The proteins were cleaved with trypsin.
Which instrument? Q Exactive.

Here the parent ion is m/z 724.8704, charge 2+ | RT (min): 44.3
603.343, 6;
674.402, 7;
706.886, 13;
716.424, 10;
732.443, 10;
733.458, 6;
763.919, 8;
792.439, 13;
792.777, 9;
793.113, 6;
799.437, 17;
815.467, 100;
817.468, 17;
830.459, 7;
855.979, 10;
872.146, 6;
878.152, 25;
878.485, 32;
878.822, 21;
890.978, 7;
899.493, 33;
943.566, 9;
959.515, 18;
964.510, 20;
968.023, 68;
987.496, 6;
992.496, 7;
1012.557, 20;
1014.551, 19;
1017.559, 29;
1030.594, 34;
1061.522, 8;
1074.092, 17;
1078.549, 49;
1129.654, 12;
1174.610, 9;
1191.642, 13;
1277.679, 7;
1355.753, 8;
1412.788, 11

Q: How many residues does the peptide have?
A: Residue count: 13.

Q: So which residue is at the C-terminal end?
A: Lysine, K.

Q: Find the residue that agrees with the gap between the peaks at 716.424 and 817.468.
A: Taking the difference yields 101.044, in agreement with threonine (T), residue mass 101.048.

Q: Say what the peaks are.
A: y5 at 603.343 | y6 +L at 716.424 | y7 +T at 817.468 | y8 +M[Oxidation] at 964.510 | y9 +N at 1078.549 | y10 +L at 1191.642 | y9-CH4SO at 1014.551 | y9-NH3 at 1061.522 | y10-NH3 at 1174.610

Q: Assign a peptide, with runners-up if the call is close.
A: [Acetyl]-SGALNM[Oxidation]TLDEIVK [near certain]

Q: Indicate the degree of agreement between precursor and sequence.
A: Expected m/z 724.8687; deviation +2.3 ppm.